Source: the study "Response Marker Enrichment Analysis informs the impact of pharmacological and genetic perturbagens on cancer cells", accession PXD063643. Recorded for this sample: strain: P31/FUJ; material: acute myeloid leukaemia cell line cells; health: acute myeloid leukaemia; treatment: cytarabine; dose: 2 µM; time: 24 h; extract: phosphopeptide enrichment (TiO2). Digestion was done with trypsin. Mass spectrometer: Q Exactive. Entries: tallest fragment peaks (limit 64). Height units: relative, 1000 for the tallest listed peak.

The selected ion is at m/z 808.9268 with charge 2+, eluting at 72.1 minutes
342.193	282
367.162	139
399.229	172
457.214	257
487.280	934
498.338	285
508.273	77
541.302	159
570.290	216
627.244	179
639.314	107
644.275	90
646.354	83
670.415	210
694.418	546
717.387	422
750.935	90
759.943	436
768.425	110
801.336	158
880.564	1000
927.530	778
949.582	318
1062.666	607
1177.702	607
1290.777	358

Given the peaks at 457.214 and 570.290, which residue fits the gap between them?
The observed gap, 113.076, agrees with the residue mass of leucine or isoleucine (L/I), 113.084.

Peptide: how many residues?
14 residues in total.

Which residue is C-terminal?
R, arginine.

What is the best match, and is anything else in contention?
MPLDLS[Phospho]PLATPIIR
Certainty: near certain
Runners-up: none found

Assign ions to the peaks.
880.564 = y(8) | 1062.666 = y(10)-H3PO4 | 1177.702 = y(11)-H3PO4 | 694.418 = y(13)-H3PO4^2 | 759.943 = prec-H3PO4^2 | 1290.777 = y(12)-H3PO4 | 949.582 = y(9)-H3PO4 | 498.338 = y(4) | 457.214 = b(4) | 570.290 = b(5) | 670.415 = y(6) | 639.314 = b(6)-H3PO4

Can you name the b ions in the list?
b4 and b5.

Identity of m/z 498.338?
Ion: y(4). m/z: 498.338. Corresponds to the last 4 residues (PIIR), charge 1+.